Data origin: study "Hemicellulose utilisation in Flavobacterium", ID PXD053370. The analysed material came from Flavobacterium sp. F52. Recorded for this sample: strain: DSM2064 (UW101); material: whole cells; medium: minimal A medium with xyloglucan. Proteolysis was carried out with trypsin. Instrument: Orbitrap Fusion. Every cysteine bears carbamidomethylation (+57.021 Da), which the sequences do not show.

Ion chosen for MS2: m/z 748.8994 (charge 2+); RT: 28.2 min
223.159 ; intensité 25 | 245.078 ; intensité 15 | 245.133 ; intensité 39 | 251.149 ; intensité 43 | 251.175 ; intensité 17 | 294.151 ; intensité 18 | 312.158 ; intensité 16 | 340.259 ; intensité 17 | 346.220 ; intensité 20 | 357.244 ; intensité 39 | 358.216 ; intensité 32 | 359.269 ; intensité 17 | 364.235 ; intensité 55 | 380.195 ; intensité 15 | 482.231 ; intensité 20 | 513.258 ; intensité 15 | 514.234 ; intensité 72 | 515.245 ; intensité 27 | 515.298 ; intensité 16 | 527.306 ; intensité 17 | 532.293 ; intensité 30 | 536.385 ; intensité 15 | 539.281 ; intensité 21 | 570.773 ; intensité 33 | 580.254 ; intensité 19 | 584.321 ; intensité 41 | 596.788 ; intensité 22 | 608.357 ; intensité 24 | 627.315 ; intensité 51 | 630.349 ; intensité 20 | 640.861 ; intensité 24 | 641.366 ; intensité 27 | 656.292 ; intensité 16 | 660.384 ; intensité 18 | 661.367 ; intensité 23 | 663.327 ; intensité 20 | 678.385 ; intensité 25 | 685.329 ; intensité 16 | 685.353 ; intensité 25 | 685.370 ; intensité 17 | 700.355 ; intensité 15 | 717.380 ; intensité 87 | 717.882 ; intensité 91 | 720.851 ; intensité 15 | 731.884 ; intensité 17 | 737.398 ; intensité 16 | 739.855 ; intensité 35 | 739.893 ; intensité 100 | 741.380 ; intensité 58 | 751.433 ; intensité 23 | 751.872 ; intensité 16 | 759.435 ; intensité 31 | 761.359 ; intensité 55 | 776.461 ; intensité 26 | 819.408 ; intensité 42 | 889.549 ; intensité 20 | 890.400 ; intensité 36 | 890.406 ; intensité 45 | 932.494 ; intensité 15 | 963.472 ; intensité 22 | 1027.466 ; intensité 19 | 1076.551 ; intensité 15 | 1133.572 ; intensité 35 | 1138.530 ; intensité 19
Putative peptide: HLINSLSEEDLVK, 0.90
Modified residues: none
Molecular formula: C65H109N17O23
Theoretical neutral mass: 1495.7882 Da
Intensity explained: 23%
Backbone bonds with an ion: 5 of 12
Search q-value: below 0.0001
Stretches of unproven order: H1-L2, N4-S5, S7-D10, L11-K13
Ion assignments:
359.269  y3
819.408  y7
932.494  y8
1133.572  y10
251.149  b2
364.235  b3
678.385  b6
1138.530  b10
346.220  b3-H2O
660.384  b6-H2O
661.367  b6-NH3
223.159  a2
739.893  precursor-H2O(2+)
Probable co-eluting peptide: MLILHENDLM[Oxidation]PR [z=2] - b2 245.133, b3 358.216, y4 532.293, b5 608.357, b6 737.398, y6 761.359, y7 890.406, y8 1027.466